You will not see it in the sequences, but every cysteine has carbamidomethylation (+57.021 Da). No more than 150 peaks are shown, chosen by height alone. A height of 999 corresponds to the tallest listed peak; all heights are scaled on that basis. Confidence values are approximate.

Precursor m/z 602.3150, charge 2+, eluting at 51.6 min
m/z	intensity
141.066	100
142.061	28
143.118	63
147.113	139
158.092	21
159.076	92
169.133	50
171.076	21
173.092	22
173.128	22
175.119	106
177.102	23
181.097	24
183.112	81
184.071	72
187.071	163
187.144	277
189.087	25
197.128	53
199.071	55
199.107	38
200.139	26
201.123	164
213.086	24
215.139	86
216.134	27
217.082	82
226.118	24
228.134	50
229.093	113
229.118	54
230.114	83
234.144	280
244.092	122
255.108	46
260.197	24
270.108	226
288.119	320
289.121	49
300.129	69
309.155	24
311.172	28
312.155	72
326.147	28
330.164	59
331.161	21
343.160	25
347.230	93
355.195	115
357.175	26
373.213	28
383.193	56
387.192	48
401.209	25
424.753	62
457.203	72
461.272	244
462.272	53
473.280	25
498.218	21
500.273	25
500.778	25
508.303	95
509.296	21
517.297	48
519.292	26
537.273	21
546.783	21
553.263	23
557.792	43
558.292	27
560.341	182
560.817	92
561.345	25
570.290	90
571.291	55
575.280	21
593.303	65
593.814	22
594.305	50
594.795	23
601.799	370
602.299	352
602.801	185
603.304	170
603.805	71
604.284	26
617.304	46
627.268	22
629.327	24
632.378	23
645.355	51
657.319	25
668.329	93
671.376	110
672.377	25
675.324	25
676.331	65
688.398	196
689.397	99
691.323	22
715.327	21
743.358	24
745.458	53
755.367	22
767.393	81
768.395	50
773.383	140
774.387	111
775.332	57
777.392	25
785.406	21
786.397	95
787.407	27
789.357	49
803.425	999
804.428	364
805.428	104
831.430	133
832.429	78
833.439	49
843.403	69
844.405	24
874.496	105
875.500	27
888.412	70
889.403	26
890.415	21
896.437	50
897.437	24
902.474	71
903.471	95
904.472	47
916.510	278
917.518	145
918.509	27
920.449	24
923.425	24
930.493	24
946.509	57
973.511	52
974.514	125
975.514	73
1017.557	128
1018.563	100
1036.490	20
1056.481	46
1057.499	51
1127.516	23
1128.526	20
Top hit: ADTLN[Deamidated]QVNISK, 98%
Modified residues: deamidation on N5 | Chemical formula: C50H86N14O20 | Calculated mass: 1202.6143 Da | Precursor error: +1.0 ppm | Source protein: HEAT repeat-containing protein 1 (HEATR1, Q9H583) | Position in protein: 1963-1973 | Order taken from the database: A1-D2
Peaks accounted for:
| m/z | ion |
|---|---|
| 147.113 | y1+ |
| 234.144 | y2+ |
| 347.230 | y3+ |
| 461.272 | y4+ |
| 560.341 | y5+ |
| 688.398 | y6+ |
| 803.425 | y7+ |
| 916.510 | y8+ |
| 1017.557 | y9+ |
| 187.071 | b2+ |
| 288.119 | b3+ |
| 743.358 | b7+ |
| 216.134 | y2-H2O+ |
| 671.376 | y6-NH3+ |
| 786.397 | y7-NH3+ |
| 500.273 | y9-H2O++ |
| 557.792 | y10-H2O++ |
| 270.108 | b3-H2O+ |
| 383.193 | b4-H2O+ |
| 498.218 | b5-H2O+ |
| 159.076 | a2+ |
| 593.303 | precursor-H2O++ |
| 173.128 | internal-IS-CO |
| 183.112 | internal-IS-H2O |
| 187.144 | internal-TL-CO |
| 189.087 | internal-DT-CO |
| 197.128 | internal-TL-H2O |
| 199.071 | internal-DT-H2O |
| 200.139 | internal-QV-CO |
| 201.123 | internal-IS |
| 215.139 | internal-TL |
| 217.082 | internal-DT |
| 228.134 | internal-QV |
| 229.118 | internal-LN[Deamidated] |
| 244.092 | internal-N[Deamidated]Q |
| 312.155 | internal-DTL-H2O |
| 330.164 | internal-DTL |
| 343.160 | internal-N[Deamidated]QV |
| 357.175 | internal-LN[Deamidated]Q |
| 457.203 | internal-N[Deamidated]QVN |
| 289.121 | b3+ isotope |
| 462.272 | y4+ isotope |
| 500.778 | y9-H2O++ isotope |
| 558.292 | y10-H2O++ isotope |
| 561.345 | y5+ isotope |
| 672.377 | y6-NH3+ isotope |
| 689.397 | y6+ isotope |
| 787.407 | y7-NH3+ isotope |
| 804.428 | y7+ isotope |
| 805.428 | y7+ 2nd isotope |
| 917.518 | y8+ isotope |
| 1018.563 | y9+ isotope |

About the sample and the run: Sample: Homo sapiens. Sample details: strain: NB4; material: cells; medium: RPMI-1640; method: label-free nanoLC-MS/MS, Q Exactive, Top10 HCD. Fragmented by HCD.